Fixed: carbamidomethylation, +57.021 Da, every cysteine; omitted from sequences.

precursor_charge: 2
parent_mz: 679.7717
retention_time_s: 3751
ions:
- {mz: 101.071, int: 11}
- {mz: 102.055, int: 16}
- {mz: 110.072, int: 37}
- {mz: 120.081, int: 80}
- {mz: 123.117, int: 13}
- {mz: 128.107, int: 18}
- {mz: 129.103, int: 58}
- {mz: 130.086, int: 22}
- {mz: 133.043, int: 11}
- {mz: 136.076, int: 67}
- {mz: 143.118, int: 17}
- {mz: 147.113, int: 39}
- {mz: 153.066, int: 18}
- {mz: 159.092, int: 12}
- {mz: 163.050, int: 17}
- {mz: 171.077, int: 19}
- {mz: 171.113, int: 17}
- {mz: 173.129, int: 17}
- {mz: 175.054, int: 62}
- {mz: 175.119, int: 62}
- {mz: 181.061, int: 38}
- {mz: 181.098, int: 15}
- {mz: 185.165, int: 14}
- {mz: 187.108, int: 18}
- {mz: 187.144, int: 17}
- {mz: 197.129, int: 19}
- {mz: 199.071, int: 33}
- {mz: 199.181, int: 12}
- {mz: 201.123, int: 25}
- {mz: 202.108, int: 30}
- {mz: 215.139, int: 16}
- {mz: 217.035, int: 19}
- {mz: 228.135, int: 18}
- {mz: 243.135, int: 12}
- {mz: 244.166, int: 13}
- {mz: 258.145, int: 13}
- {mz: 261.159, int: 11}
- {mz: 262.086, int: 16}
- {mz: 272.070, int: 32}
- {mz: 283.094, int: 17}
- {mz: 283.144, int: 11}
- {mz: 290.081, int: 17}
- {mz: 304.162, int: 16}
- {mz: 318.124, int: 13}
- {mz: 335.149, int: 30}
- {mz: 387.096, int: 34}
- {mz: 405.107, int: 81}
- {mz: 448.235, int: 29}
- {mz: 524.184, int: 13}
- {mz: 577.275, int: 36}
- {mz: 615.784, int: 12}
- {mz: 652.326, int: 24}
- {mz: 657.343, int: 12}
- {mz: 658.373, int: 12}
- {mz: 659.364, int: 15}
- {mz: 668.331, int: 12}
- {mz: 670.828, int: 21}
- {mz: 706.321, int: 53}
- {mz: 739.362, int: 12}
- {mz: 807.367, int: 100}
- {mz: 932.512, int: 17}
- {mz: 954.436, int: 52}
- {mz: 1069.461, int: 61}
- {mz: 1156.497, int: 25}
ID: [Acetyl]-CSDFTEEICR
Confidence: 0.90
Theoretical neutral mass: 1357.5279 Da; Precursor mass error: +0.7 ppm; Explained intensity: 49%; Bonds covered: 9 of 9; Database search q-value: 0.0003; Protein match: Isocitrate dehydrogenase [NAD] subunit alpha, mitochondrial (Idh3a, Q9D6R2); Measured neutral mass: 1357.529 Da; Residues whose order the peaks leave open: none
Fragment assignments: 175.119 -> y1, 335.149 -> y2, 448.235 -> y3, 577.275 -> y4, 706.321 -> y5, 807.367 -> y6, 954.436 -> y7, 1069.461 -> y8, 1156.497 -> y9, 290.081 -> b2, 405.107 -> b3, 318.124 -> y2-NH3, 272.070 -> b2-H2O, 387.096 -> b3-H2O, 175.054 -> a1, 262.086 -> a2, 215.139 -> int EI-CO, 243.135 -> int EI, 102.055 -> Imm-E, 120.081 -> Imm-F, 133.043 -> Imm-C(cam)

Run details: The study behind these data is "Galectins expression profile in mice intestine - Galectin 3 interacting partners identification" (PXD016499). Species of origin: Mus musculus. The sample: strain: C57BL/6; material: jejunum enterocytes. Cleavage enzyme: trypsin. The data were collected using HCD fragmentation.